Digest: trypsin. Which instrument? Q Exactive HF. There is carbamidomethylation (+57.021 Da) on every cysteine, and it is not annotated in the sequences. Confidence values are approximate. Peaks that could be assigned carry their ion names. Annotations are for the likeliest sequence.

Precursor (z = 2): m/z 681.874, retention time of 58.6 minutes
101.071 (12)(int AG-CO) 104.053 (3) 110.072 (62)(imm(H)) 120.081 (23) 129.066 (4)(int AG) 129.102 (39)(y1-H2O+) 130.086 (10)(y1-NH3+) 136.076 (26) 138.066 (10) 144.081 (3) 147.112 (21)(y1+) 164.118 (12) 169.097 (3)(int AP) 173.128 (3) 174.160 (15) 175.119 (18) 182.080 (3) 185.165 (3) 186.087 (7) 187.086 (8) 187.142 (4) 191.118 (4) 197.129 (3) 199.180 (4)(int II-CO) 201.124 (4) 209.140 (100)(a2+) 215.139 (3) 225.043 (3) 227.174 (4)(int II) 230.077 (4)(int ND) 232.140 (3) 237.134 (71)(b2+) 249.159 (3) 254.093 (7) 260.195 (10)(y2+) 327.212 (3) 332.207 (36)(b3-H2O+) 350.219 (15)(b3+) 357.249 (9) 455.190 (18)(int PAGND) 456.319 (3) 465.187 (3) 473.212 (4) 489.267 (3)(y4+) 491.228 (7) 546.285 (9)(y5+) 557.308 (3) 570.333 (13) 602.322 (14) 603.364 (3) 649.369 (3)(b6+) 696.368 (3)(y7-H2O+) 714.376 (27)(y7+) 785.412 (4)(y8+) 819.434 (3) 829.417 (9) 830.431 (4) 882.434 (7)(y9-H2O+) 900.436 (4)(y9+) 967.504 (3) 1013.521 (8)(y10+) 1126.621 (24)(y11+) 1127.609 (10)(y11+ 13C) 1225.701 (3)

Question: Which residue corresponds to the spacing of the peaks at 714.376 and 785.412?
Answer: The gap equals 71.036 and corresponds to alanine (A), which has a residue mass of 71.037.

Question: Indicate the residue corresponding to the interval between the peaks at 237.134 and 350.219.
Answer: gap=113.085; residue=leucine or isoleucine (L/I); residue mass=113.084

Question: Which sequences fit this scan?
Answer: HVIIS[+27.9949]APAGNDLK (90%)

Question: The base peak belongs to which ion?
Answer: m/z 209.140 is labelled a2+, which refers to the first 2 residues (HV), charge 1+, minus CO.